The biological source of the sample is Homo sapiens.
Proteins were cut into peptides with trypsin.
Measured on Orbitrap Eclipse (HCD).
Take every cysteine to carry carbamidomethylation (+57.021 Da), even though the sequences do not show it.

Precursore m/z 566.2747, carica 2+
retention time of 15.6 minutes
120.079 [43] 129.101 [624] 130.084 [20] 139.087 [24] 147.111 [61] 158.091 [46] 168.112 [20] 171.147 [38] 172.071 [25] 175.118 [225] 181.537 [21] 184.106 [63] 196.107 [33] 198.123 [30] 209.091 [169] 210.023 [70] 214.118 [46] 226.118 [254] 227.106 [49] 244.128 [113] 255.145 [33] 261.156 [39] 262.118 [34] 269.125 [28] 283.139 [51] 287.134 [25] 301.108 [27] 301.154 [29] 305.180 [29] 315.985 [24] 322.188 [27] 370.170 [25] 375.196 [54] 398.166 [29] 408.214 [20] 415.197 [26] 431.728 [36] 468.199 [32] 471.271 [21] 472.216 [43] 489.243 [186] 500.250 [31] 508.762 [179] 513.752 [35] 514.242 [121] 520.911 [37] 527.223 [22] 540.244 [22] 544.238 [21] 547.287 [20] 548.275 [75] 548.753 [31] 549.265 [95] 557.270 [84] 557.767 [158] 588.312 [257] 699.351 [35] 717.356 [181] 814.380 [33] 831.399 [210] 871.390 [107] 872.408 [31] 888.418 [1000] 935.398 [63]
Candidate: DKGNEVNAER, 0.99
Modified residues: none
Error: +2.9 ppm
Bond coverage: 8 of 9
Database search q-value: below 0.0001
Source protein: Beta-1,4-galactosyltransferase 4 (B4GALT4, O60513)
Order taken from the database: A8-E9
Peak assignments:
158.091 → y1-NH3
172.071 → internal GN
175.118 → y1
214.118 → internal VN
226.118 → b2-H2O
227.106 → b2-NH3
244.128 → b2
283.139 → b3-H2O
287.134 → y2-NH3
301.154 → b3
370.170 → b7-H2O(2+)
375.196 → y3
398.166 → b4-NH3
415.197 → b4
472.216 → y4-NH3
489.243 → y4
500.250 → y9-NH3(2+)
508.762 → y9(2+)
544.238 → b5
557.270 → parent-H2O(2+)
557.767 → parent-NH3(2+)
588.312 → y5
699.351 → y6-H2O
717.356 → y6
814.380 → y7-NH3
831.399 → y7
871.390 → y8-NH3
888.418 → y8